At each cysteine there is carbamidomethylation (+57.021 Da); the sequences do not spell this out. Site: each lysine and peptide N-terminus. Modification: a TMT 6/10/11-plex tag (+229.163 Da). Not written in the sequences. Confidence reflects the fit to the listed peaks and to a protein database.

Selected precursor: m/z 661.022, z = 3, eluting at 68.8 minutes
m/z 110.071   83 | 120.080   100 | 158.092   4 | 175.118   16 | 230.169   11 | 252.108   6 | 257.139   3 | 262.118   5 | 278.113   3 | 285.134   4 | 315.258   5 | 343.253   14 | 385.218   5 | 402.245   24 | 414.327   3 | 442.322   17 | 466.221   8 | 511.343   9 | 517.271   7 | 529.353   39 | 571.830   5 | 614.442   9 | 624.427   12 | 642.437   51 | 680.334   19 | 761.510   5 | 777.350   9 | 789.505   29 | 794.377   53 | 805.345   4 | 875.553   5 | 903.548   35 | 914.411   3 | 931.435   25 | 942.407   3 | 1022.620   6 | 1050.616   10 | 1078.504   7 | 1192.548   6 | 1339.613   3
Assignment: LVSLFNFHNYDNLR
P(correct): 0.99
Alternative assignments: nothing close
Modified residues: only the fixed ones
Intensity explained: 98%
Bonds covered: 12 of 13
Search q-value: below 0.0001
Source protein: Glutaminase liver isoform, mitochondrial (Gls2, Q571F8)
Residues: 454-467
Peak identities: y1 = 175.118, y3 = 402.245, y4 = 517.271, y5 = 680.334, y6 = 794.377, y7 = 931.435, y7++ = 466.221, y8 = 1078.504, y9 = 1192.548, y10 = 1339.613, b1 = 343.253, b2 = 442.322, b3 = 529.353, b4 = 642.437, b5 = 789.505, b6 = 903.548, b7 = 1050.616, y1-NH3 = 158.092, y3-NH3 = 385.218, y6-NH3 = 777.350, y7-NH3 = 914.411, b3-H2O = 511.343, b4-H2O = 624.427, a1 = 315.258, a2 = 414.327, a4 = 614.442, a5 = 761.510, a6 = 875.553, a7 = 1022.620, internal HN = 252.108, internal FH-CO = 257.139, internal FN = 262.118, internal NY = 278.113, internal FH = 285.134, immonium H = 110.071, immonium F = 120.080, tag ion = 230.169

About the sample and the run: Biological source: Mus musculus. Conditions of this sample: strain: C57BL/6N; sex: male and female mixed in TMT set. The proteins underwent trypsin digestion. Instrument: Orbitrap Exploris 240, HCD.